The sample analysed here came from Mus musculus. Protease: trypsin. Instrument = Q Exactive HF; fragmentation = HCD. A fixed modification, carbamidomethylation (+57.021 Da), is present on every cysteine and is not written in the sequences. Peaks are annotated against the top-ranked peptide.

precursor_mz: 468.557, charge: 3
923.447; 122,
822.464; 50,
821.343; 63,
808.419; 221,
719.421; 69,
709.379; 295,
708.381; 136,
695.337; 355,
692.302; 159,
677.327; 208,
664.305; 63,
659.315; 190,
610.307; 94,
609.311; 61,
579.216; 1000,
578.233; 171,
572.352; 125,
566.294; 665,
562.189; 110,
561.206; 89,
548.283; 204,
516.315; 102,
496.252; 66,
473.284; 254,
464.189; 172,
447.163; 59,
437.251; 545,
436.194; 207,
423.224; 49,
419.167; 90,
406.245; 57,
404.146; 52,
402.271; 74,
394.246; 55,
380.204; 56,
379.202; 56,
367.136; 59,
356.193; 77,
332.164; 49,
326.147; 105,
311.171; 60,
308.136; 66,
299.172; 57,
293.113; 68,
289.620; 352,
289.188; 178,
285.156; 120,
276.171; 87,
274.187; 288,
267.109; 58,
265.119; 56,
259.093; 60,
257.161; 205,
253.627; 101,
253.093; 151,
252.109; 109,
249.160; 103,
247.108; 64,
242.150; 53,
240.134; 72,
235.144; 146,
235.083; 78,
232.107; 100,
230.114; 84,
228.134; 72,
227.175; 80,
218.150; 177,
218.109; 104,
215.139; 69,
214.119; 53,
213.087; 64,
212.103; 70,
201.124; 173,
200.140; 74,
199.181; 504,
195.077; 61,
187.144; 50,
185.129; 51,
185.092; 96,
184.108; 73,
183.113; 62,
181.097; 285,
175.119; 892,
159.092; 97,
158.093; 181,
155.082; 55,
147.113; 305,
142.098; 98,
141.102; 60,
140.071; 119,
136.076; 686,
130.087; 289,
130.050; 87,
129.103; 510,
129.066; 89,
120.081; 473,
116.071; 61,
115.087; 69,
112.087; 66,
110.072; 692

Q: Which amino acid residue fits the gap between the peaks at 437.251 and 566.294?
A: Measured gap 129.043 versus residue mass 129.043: a match to glutamate (E).

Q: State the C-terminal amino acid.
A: Arginine, i.e. R.

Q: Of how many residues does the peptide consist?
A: A total of 11 residues.

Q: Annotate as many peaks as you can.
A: 175.12 [y1 +R], 274.19 [y2 +V], 437.25 [y3 +Y], 566.29 [y4 +E], 695.34 [y5 +E], 808.42 [y6 +L], 923.45 [y7 +D], 230.11 [b2 +QT], 158.09 [y1-NH3], 257.16 [y2-NH3], 548.28 [y4-H2O], 677.33 [y5-H2O], 212.10 [b2-H2O], 213.09 [b2-NH3], 326.15 [b3-H2O], 464.19 [b4-NH3], 232.11 [b4-H2O++], 578.23 [b5-H2O], 579.22 [b5-NH3], 289.62 [b5-H2O++], 692.30 [b6-NH3], 821.34 [b7-NH3], 252.11 [internal-NH], 253.09 [internal-HD], 259.09 [internal-EE], 265.12 [internal-EY-CO], 293.11 [internal-EY], 367.14 [internal-NHD], 110.07 [H immonium], 112.09 [R-NH3 immonium], 136.08 [Y immonium]

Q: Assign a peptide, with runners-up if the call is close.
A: QTNHDLEEYVR
Confidence: 0.99
Not ruled out: none found

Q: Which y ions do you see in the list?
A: y1, y2, y3, y4, y5, y6 and y7.

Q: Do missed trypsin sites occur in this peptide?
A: There are none.

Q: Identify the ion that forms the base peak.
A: That peak, m/z 579.216, is b5-NH3: the first 5 residues (QTNHD), charge 1+ after loss of ammonia.